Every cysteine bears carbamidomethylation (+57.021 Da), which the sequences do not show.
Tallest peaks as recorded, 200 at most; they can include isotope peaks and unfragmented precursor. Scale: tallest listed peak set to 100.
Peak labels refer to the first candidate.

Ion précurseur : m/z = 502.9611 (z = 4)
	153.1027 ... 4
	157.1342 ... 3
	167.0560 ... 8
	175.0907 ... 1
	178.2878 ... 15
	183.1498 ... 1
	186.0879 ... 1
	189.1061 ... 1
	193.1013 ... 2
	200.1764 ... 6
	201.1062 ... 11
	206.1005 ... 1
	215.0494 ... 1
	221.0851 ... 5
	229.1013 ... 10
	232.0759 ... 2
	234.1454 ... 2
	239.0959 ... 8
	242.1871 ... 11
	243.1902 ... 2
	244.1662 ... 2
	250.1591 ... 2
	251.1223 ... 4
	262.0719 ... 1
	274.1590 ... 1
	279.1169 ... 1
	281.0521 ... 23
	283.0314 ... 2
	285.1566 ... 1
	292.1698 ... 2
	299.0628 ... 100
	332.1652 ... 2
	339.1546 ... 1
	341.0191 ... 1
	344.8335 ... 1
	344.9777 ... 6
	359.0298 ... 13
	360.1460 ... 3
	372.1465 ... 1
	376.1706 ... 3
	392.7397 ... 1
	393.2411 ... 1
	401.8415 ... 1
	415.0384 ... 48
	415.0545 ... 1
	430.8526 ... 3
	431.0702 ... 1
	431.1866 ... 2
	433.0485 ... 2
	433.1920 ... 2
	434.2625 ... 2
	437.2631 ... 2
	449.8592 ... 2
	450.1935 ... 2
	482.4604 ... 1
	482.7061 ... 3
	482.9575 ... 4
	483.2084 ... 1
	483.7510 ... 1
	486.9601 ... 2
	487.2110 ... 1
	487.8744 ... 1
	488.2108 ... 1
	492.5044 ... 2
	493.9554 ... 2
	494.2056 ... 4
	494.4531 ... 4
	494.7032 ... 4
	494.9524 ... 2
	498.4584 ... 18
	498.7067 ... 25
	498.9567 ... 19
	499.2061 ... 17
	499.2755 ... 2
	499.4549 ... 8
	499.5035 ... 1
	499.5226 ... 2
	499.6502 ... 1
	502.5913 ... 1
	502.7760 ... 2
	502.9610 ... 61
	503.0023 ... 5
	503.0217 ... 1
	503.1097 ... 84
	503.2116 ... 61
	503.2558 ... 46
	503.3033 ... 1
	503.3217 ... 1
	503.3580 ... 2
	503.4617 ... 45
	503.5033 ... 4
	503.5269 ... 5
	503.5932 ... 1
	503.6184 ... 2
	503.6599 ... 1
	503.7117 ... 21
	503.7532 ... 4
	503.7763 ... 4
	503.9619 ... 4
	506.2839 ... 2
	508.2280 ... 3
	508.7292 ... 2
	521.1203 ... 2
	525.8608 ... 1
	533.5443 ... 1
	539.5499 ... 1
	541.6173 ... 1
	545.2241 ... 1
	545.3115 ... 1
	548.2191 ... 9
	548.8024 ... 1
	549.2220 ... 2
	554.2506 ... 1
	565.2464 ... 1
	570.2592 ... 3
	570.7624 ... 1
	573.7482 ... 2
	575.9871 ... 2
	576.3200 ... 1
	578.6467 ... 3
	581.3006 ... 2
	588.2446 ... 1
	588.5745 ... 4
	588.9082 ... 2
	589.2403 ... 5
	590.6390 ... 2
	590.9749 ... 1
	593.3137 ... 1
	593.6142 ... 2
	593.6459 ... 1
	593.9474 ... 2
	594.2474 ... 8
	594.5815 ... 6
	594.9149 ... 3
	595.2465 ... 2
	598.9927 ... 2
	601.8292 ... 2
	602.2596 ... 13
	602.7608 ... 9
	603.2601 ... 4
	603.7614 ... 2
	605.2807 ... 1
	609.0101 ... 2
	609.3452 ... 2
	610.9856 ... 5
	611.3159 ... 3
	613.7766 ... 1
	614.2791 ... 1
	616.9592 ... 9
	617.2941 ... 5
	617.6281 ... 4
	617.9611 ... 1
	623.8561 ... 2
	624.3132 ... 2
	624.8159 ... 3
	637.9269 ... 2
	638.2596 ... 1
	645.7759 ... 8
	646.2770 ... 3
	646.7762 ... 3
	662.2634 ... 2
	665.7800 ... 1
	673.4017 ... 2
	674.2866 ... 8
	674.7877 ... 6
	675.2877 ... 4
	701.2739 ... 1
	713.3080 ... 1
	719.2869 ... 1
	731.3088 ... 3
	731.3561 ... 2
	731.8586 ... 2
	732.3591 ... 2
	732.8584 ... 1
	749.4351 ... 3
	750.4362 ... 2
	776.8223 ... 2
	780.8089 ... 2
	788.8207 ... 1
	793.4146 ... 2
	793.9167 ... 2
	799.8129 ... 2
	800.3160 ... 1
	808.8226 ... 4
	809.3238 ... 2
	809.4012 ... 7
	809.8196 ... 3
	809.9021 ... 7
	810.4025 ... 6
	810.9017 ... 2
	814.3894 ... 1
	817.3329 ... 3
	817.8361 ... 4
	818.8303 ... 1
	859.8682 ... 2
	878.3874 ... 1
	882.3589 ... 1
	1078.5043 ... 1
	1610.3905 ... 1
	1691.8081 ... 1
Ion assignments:
precursor^4 502.9610
precursor-NH3^4 498.7067
precursor-NH3^4 isotope 498.9567
precursor-H2O^4 498.4584
precursor-NH3^4 2nd isotope 499.2061
y10^2 602.2596
a2 201.1062
b2 229.1013
b5 548.2191
y10^2 isotope 602.7608
y11^2 645.7759
y12^2 674.2866
y16^3 594.2474
precursor-NH3^4 3rd isotope 499.4549
y16^3 isotope 594.5815
y12^2 isotope 674.7877
y15-NH3^2 808.8226
y12^2 2nd isotope 675.2877
y10^2 2nd isotope 603.2601
y15^2 isotope 817.8361
y8^2 508.2280
y16^3 2nd isotope 594.9149
b3 376.1706
y11^2 2nd isotope 646.7762
y15-NH3^2 2nd isotope 809.8196
y11^3 430.8526
y13^2 731.3088
y15^2 817.3329
y11^2 isotope 646.2770
y10-CH4SO^2 570.2592
b4 433.1920
b5 isotope 549.2220
y2 234.1454
y15-NH3^2 isotope 809.3238
y12^3 449.8592
y16^3 3rd isotope 595.2465
y9^2 573.7482
y12^3 isotope 450.1935
y17^3 637.9269
precursor-CH4SO^4 486.9601
y11^3 isotope 431.1866
y4 434.2625
b6 662.2634
y8^2 isotope 508.7292
y10^2 3rd isotope 603.7614
y5 581.3006
y7 878.3874
y14^2 788.8207
b7-H2O 701.2739
y17^3 isotope 638.2596
y15^3 545.2241
y8^3 339.1546
b7 719.2869
y10^3 401.8415
y11-CH4SO^2 613.7766
y11-CH4SO^2 isotope 614.2791
y16-NH3^2 882.3589
y13^3 isotope 488.2108
y7-CH4SO 814.3894
b14^3 525.8608
y10-CH4SO^2 isotope 570.7624
y13^3 487.8744
precursor-CH4SO^4 isotope 487.2110
Candidate peptides:
1. PMFGDNGSGMHCHM(ox)SLSK	99%
Modifications: oxidation on M14
Molecular formula: C81H125N25O27S4
Calculated monoisotopic mass: 2007.8060 Da
Share of listed intensity explained: 31%
Bond coverage: 14 of 17
From protein: Glutamine synthetase (glnA, P0A9C7)
Residues: 260-277
Protein's organism: Escherichia coli
Observed mass: 2007.815 Da
Residues the ladder does not order: C12-H13, S15-L16, S17-K18

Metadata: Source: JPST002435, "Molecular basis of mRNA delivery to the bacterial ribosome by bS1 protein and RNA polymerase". The sample originates from Escherichia coli. Sample conditions: fraction: peptide SEC fraction 10. Digest: trypsin. MS instrument: Orbitrap Fusion Lumos | fragmentation: HCD.